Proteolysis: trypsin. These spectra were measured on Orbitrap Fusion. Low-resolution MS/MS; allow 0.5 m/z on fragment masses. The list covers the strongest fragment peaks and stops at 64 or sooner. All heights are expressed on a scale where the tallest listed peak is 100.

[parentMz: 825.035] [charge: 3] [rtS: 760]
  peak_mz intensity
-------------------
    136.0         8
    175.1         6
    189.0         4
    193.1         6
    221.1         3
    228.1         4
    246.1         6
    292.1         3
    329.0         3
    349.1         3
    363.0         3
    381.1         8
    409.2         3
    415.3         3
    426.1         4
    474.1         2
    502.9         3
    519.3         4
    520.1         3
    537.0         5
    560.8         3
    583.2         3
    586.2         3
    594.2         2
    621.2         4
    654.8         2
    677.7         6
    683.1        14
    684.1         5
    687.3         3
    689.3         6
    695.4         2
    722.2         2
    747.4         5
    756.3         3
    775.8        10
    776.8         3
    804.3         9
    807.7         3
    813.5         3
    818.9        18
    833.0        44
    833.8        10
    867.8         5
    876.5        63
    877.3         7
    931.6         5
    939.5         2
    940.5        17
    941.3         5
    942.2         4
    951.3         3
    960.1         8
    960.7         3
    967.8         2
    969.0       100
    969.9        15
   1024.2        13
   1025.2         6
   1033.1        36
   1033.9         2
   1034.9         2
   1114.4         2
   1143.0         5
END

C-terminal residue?
It is arginine (R).

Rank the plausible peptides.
{"STGYQGQSGGGGAGGMYGASRPAQDR": 0.99}

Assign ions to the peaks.
mz,ion
136.0,imm Y
175.1,y1
189.0,b2
228.1,b3-H2O
246.1,b3
409.2,b4
586.2,y5
594.2,b6
683.1,y13(2+) or y22-H2O(3+)
722.2,b7
747.4,y15(2+)
775.8,y16(2+)
804.3,y17(2+)
818.9,precursor-H2O(3+)
833.0,y18(2+)
876.5,y19(2+)
939.5,y9-H2O
940.5,y20(2+) or y9-NH3
969.0,y21(2+)
1024.2,y22-H2O(2+) or y22-NH3(2+)
1033.1,y22(2+)
1143.0,y24(2+)

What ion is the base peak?
Ion y21(2+) is the peak at m/z 969.0: the last 21 residues (GQSGGGGAGGMYGASRPAQDR), charge 2+.